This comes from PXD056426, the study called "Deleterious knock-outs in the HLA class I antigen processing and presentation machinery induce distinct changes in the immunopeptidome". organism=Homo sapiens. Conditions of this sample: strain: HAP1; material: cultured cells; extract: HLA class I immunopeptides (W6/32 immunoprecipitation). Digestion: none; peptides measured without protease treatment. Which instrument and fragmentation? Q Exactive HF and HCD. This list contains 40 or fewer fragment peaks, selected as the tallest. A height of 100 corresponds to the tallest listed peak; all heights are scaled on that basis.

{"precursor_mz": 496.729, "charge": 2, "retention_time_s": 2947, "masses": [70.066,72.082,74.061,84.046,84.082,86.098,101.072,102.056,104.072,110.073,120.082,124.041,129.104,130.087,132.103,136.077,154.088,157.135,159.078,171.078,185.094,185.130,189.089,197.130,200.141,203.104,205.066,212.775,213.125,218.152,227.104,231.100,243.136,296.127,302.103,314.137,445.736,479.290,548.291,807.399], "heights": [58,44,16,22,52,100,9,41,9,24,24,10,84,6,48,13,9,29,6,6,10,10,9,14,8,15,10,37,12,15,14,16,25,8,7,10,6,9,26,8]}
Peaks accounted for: y1 +L 132.103 | b2 +TE 231.100 | y2-H2O 243.136 | a1 74.061 | a2 203.104 | ESP-H2O internal 296.127 | ESP internal 314.137 | P immonium 70.066 | E-H2O immonium 84.046 | L/I immonium 86.098 | E immonium 102.056
Sequence: TESPESTEL
Confidence: 90%
PTMs: none | Bond coverage: 2 of 8 | Order not fixed by the main ion series: T1-E2, S3-E8